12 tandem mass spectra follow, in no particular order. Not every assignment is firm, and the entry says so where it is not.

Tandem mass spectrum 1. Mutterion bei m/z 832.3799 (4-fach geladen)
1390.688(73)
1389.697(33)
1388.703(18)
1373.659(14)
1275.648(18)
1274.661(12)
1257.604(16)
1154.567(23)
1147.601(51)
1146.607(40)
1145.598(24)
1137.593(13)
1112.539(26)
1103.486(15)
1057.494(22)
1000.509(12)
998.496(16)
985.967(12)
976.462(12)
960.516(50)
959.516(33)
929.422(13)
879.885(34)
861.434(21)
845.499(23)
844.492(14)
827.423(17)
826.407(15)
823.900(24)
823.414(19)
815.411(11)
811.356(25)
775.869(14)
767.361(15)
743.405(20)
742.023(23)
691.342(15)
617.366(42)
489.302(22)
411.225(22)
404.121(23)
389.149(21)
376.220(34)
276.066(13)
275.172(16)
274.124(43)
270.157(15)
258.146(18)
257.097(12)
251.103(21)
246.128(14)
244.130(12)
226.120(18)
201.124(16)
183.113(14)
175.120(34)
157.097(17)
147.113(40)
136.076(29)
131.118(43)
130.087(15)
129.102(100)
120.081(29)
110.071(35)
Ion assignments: a2 at 129.102, imm(H) at 110.071, y14(2+) at 879.885, y1 at 175.120, imm(F) at 120.081, y19(2+) at 1112.539, y13(2+) at 811.356, y19(3+) at 742.023, y28(3+) at 1057.494, y7 at 861.434, b3-H2O at 226.120, int VSA at 258.146, b2 at 157.097, y8 at 998.496, y5 at 691.342, b16-H2O(2+) at 775.869, y15(2+) at 929.422, y16(2+) at 985.967, b3 at 244.130
Top candidate: GVSADDEAKDDPGVLVHSC[Carbamidomethyl]NFDHGLC[Carbamidomethyl]GWIR (fairly high, 90%)
Molecular formula: C141H212N42O48S2; Taxon: Homo sapiens; Measured neutral mass: 3325.490 Da

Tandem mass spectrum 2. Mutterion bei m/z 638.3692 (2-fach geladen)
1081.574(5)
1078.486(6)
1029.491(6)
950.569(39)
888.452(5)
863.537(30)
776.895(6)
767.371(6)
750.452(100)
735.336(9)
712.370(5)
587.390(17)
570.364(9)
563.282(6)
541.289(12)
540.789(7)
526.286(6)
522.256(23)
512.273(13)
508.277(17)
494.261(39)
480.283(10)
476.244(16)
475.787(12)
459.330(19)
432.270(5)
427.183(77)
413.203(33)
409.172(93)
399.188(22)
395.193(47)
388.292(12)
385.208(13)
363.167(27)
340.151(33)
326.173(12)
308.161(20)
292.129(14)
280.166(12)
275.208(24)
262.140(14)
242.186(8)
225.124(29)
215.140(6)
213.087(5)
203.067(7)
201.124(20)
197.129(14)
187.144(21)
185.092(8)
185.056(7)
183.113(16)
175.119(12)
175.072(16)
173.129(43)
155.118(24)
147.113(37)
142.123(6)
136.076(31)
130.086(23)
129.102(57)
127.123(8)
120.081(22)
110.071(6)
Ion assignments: y6 at 750.452, y1-H2O at 129.102, b4-H2O at 395.193, y8 at 950.569, y1 at 147.113, b4 at 413.203, imm(Y) at 136.076, y7 at 863.537, int YQA at 363.167, y2 at 275.208, y1-NH3 at 130.086, b3-H2O at 308.161, y4 at 459.330, y5 at 587.390, b5-H2O at 508.277, a4 at 385.208, b3 at 326.173, y8(2+) at 475.787, y3 at 388.292, y5-NH3 at 570.364, a2 at 185.092, b5 at 526.286, b2 at 213.087, y7(2+) at 432.270, b8 at 888.452
Top candidate: [Gln->pyro-Glu]-QTLSIYQALKK (high, 99%)
Molecular formula: C59H98N14O17; Taxon: Homo sapiens; Measured neutral mass: 1274.724 Da

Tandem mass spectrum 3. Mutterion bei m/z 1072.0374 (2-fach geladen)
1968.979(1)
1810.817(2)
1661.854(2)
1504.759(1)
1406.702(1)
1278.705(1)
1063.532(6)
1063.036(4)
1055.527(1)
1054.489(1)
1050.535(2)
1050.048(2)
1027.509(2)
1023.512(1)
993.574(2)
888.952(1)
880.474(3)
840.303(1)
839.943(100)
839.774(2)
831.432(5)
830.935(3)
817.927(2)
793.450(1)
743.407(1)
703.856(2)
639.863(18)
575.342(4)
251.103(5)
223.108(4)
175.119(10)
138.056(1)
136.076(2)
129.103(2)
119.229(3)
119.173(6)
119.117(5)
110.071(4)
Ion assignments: y14(2+) at 839.943, y10(2+) at 639.863, y1 at 175.119, precursor-NH3(2+) at 1063.532, y14-NH3(2+) at 831.432, b2 at 251.103, a2 at 223.108, y9(2+) at 575.342, precursor-H2O(2+) at 1063.036, y14-H2O(2+) at 830.935, y14-NH3 at 1661.854, imm(Y) at 136.076, y8 at 993.574, y15-NH3(2+) at 888.952
Top candidate: SYVDPSTDERLSYTQLLR (fairly high, 90%)
Molecular formula: C93H147N25O33; Taxon: Homo sapiens; Measured neutral mass: 2142.060 Da

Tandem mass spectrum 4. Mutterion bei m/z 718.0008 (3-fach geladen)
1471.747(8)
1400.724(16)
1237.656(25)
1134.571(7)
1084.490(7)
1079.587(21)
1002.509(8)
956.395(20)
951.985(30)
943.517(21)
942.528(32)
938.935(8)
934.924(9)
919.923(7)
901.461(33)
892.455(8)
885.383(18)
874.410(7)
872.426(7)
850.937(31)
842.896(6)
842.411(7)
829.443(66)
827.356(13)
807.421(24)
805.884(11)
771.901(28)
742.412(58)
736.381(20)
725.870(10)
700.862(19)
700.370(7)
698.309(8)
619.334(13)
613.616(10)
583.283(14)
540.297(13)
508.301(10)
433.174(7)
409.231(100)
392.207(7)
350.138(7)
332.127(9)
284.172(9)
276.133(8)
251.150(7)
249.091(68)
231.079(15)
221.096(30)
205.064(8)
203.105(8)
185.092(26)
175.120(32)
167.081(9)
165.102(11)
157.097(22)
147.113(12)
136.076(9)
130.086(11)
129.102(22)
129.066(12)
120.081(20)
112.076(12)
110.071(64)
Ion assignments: imm(H) at 110.071, y1-H2O at 129.102, imm(F) at 120.081, b14(2+) at 885.383, y14(3+) at 583.283, y1 at 147.113, y1-NH3 at 130.086, y13(2+) at 805.884, y12(2+) at 725.870, y2 at 284.172, b15(2+) at 934.924, y15(2+) at 938.935, b2 at 276.133, y14(2+) at 874.410
Top candidate: FQEHC[Carbamidomethyl]PDLERQEAEVHK (fairly high, 90%)
Molecular formula: C91H138N28O31S; Taxon: Homo sapiens; Measured neutral mass: 2150.981 Da

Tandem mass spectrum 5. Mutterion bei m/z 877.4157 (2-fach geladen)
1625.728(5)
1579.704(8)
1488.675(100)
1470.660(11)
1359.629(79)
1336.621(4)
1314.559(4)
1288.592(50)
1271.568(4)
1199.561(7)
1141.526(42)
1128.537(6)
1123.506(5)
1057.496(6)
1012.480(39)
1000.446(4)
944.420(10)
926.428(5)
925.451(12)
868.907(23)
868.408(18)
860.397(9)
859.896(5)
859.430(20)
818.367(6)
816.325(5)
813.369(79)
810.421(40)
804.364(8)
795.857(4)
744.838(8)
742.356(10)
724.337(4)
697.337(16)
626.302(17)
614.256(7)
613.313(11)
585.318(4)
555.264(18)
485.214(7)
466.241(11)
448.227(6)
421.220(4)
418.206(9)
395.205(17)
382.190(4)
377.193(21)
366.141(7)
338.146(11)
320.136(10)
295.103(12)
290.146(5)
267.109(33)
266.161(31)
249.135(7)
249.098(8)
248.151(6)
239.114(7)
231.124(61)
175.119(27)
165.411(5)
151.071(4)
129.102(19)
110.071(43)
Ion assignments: y13 at 1488.675, y14(2+) at 813.369, y12 at 1359.629, y11 at 1288.592, imm(H) at 110.071, y10 at 1141.526, y7 at 810.421, y9 at 1012.480, int HE at 267.109, b2 at 266.161, y1 at 175.119, precursor-NH3(2+) at 868.907, b3-H2O at 377.193, y4 at 555.264, precursor-H2O(2+) at 868.408, b3 at 395.205, y5 at 626.302, y6 at 697.337, y8 at 925.451, b4 at 466.241, b5 at 613.313, y13-H2O at 1470.660, int HEA at 338.146, b8 at 944.420, b6 at 742.356, int HEA-H2O at 320.136, y3 at 418.206, y13(2+) at 744.838, y14-H2O(2+) at 804.364, int HE-H2O at 249.098, b14 at 1579.704, b11 at 1199.561, int HE-CO at 239.114, b2-NH3 at 249.135, int HEAF at 485.214, b2-H2O at 248.151, b10 at 1128.537, b4-H2O at 448.227, b9 at 1057.496, y10-H2O at 1123.506, y14 at 1625.728, y2 at 290.146, y11-NH3 at 1271.568, b6-H2O at 724.337, b12 at 1336.621, a5 at 585.318
Top candidate: KHEAFESDLAAHQDR (high, 99%)
Molecular formula: C74H112N24O26; Measured neutral mass: 1752.817 Da

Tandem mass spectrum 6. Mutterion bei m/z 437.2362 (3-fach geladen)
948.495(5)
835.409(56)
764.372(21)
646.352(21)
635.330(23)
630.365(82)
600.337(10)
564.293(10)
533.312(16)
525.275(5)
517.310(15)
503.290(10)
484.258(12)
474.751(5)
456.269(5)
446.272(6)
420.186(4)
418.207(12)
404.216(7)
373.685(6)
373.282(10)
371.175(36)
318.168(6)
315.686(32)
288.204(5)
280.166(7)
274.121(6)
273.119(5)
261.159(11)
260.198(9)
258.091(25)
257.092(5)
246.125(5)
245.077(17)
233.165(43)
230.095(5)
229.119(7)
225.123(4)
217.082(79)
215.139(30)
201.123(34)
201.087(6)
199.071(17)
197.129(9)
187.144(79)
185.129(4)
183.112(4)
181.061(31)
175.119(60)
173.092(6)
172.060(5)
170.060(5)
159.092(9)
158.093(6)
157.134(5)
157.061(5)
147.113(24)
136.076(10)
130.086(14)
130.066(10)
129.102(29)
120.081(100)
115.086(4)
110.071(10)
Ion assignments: imm(F) at 120.081, y1 at 175.119, y7 at 835.409, a2 at 233.165, y5 at 635.330, y6 at 764.372, y7(2+) at 418.207, b2 at 261.159, y4 at 564.293, y6-H2O(2+) at 373.685, y1-NH3 at 158.093, y5(2+) at 318.168, y8(2+) at 474.751, y8 at 948.495, y9(2+) at 525.275
Top candidate: FITLAEAC[Carbamidomethyl]TKR (high, 99%)
Molecular formula: C57H96N16O17S; Taxon: Homo sapiens; Measured neutral mass: 1308.687 Da

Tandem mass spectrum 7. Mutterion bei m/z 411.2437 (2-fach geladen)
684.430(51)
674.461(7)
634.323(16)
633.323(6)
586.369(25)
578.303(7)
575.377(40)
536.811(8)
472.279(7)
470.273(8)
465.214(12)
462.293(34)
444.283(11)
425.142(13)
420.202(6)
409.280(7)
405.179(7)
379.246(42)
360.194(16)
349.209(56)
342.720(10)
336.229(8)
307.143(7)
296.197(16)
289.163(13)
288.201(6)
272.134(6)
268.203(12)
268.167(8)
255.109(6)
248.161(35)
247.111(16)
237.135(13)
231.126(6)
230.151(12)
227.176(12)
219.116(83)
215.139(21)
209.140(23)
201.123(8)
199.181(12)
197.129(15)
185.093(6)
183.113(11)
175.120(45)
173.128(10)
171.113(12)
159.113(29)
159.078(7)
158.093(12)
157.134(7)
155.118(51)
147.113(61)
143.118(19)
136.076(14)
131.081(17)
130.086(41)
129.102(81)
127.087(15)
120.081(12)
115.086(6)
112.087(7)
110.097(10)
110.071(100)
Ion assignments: a2 at 219.116, y1-H2O at 129.102, y1 at 147.113, y3 at 349.209, precursor-CH4SO(2+) at 379.246, y1-NH3 at 130.086, y5 at 575.377, y2 at 248.161, y4 at 462.293, b2 at 247.111, b3-CH4SO at 296.197, b3 at 360.194, y2-H2O at 230.151, b2-CH4SO at 183.113, y4-H2O at 444.283, b4-CH4SO at 409.280
Top candidate: M[Oxidation]VLITTK (medium, 75%) / M[Oxidation]VIITTK (very low, 20%)
The sequence fits with Ile and with Leu.
Measured neutral mass: 820.473 Da

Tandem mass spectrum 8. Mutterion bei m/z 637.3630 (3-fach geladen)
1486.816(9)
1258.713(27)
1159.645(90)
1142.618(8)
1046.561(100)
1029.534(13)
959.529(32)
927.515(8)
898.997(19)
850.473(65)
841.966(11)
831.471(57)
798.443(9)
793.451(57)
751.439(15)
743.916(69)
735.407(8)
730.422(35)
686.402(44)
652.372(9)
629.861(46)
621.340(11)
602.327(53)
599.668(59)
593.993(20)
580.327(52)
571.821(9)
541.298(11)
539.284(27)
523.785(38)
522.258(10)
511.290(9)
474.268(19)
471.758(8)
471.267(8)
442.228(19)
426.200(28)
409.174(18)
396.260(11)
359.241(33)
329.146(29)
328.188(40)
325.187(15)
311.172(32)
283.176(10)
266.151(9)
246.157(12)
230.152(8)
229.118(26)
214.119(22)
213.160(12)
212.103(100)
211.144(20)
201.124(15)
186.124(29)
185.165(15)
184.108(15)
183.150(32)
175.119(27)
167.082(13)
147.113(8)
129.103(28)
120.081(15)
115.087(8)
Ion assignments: y9 at 1046.561, int PN at 212.103, y10 at 1159.645, y13(2+) at 743.916, y15(2+) at 850.473, y16(3+) at 599.668, y7 at 831.471, y14(2+) at 793.451, y5 at 602.327, y10(2+) at 580.327, y11(2+) at 629.861, y12(2+) at 686.402, int VDL at 328.188, y9(2+) at 523.785, y6 at 730.422, y3 at 359.241, int PNV at 311.172, a2 at 183.150, y8 at 959.529, int NVD at 329.146, int NV-CO at 186.124, int PNVD at 426.200, y11 at 1258.713, b5 at 539.284, y1 at 175.119, int DL at 229.118, int NV at 214.119, b2 at 211.144, y4 at 474.268, int NVDL at 442.228, y16(2+) at 898.997, b3 at 325.187, int LV-CO at 185.165, int PN-CO at 184.108, b7 at 751.439, int LS at 201.124, y9-NH3 at 1029.534, y2 at 246.157, int LV at 213.160, y15-NH3(2+) at 841.966, b5-NH3 at 522.258, y13 at 1486.816, b6 at 652.372, a5 at 511.290, y8-H2O(2+) at 471.267, int TK at 230.152, y10-NH3 at 1142.618, y8-NH3(2+) at 471.758, y13-NH3(2+) at 735.407
Top candidate: LPNVDLVLSQTKQDIAR (high, 99%)
Molecular formula: C83H144N24O27; Taxon: Homo sapiens; Measured neutral mass: 1909.067 Da

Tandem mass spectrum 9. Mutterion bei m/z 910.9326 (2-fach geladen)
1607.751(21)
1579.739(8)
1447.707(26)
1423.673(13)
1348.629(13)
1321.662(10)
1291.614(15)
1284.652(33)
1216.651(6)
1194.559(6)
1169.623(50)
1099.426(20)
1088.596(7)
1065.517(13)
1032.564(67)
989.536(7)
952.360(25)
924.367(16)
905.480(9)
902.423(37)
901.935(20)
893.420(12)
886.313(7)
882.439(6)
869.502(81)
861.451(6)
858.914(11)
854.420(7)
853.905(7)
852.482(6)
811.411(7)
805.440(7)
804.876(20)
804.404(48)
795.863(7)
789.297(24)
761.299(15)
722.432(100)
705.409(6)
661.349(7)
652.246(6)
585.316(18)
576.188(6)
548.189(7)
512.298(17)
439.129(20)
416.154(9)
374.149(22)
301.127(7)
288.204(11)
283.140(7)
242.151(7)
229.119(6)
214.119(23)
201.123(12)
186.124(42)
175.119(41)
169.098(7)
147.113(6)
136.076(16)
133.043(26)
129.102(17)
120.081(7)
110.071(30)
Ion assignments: y6 at 722.432, y7 at 869.502, y8 at 1032.564, y9 at 1169.623, a2 at 186.124, y1 at 175.119, precursor-NH3(2+) at 902.423, y10 at 1284.652, imm(H) at 110.071, imm(C(cam)) at 133.043, y11 at 1447.707, b7 at 952.360, b6 at 789.297, b2 at 214.119, b3 at 374.149, y12 at 1607.751, b8 at 1099.426, int C[Carbamidomethyl]YD at 439.129, precursor-H2O(2+) at 901.935, y9(2+) at 585.316, y4 at 512.298, imm(Y) at 136.076, a7 at 924.367, int IS at 201.123, y2 at 288.204, int YDH at 416.154, y12-NH3(2+) at 795.863, y13(2+) at 853.905, int HY at 301.127, imm(F) at 120.081, int C[Carbamidomethyl]YDH at 576.188, y6-NH3 at 705.409, y7-NH3 at 852.482, b5 at 652.246
Top candidate: NVC[Carbamidomethyl]YDHYFPISHIR (high, 99%)
Molecular formula: C83H117N23O22S; Taxon: Homo sapiens; Measured neutral mass: 1819.851 Da

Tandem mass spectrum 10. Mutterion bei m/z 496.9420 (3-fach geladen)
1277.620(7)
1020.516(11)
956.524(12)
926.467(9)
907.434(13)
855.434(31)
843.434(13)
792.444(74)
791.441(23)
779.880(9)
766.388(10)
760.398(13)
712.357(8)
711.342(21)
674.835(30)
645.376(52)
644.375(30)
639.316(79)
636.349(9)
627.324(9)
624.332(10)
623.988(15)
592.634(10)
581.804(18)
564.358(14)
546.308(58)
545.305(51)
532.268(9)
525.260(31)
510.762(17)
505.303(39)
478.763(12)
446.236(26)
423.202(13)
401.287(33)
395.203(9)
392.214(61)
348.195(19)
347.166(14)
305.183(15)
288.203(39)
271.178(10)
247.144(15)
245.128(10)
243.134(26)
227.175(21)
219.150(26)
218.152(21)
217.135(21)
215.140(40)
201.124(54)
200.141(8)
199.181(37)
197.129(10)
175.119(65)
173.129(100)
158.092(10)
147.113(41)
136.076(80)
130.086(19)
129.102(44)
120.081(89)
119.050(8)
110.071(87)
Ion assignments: y1-H2O at 129.102, y1 at 147.113, a2 at 215.140, b2 at 243.134, y1-NH3 at 130.086, y8(2+) at 510.762, y7-CH4SO at 843.434, y7 at 907.434, y6 at 760.398, y8-CH4SO(2+) at 478.763, y8-CH4SO at 956.524, y8 at 1020.516
Top candidate: LELLLM[Oxidation]DNLRDK (fairly high, 90%)
Molecular formula: C64H113N17O21S; Taxon: Homo sapiens; Measured neutral mass: 1487.804 Da

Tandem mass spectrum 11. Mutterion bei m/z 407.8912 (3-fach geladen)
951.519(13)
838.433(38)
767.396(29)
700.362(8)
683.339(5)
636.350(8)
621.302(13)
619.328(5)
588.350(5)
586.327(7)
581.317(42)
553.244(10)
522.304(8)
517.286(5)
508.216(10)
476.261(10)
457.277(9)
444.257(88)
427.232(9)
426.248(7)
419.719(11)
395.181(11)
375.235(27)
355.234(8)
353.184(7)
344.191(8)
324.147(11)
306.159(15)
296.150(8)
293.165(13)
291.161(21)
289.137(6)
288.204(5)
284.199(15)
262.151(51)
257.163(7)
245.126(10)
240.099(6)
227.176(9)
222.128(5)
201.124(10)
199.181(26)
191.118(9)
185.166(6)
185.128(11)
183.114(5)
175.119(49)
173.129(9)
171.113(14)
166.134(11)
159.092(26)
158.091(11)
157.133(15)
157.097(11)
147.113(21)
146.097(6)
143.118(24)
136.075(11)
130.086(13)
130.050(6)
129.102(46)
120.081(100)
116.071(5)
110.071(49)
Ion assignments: b2-H2O(2+) at 120.081, y2 at 262.151, y1 at 175.119, y3 at 375.235, y1-NH3 at 158.091, y2-NH3 at 245.126, b4 at 457.277, b6 at 700.362, y4 at 522.304, y5 at 636.350, b3 at 344.191, b2 at 257.163, b6-NH3 at 683.339
Top candidate: KQSLENFLSR (high, 99%)
Molecular formula: C53H88N16O17; Taxon: Homo sapiens; Measured neutral mass: 1220.652 Da

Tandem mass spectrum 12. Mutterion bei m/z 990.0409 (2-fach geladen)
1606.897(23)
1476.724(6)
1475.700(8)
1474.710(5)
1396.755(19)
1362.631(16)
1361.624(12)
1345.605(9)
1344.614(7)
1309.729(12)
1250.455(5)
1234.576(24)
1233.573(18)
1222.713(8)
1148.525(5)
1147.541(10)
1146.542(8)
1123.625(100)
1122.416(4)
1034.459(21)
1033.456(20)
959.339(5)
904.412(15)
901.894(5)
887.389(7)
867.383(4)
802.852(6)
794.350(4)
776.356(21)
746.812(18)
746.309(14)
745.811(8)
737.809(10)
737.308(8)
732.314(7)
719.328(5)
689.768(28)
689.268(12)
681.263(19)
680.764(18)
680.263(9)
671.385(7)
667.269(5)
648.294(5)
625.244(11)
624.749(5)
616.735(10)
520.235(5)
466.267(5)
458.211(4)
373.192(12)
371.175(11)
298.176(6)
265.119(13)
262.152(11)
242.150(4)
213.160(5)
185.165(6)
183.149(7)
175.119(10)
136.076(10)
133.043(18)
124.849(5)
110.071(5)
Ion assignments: y11 at 1123.625, y16 at 1606.897, y14 at 1396.755, imm(C(cam)) at 133.043, y13 at 1309.729, b3 at 373.192, int IC[Carbamidomethyl]P at 371.175, y1 at 175.119, y6 at 671.385, a2 at 185.165, int PIS at 298.176, b2 at 213.160, int LAG at 242.150, int C[Carbamidomethyl]PIS at 458.211
Top candidate: VIC[Carbamidomethyl]PISSVPGNLAGPTQLR (fairly high, 90%)
Molecular formula: C86H147N25O26S; Taxon: Homo sapiens; Measured neutral mass: 1978.067 Da

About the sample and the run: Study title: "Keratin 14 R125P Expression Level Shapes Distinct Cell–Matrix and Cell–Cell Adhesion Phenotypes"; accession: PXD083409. Sample from Homo sapiens. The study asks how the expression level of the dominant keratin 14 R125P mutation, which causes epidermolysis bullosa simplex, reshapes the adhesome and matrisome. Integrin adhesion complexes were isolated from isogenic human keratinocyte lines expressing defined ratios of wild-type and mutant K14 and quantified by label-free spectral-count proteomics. Protease for the digest: trypsin. Data acquired on Q Exactive HF.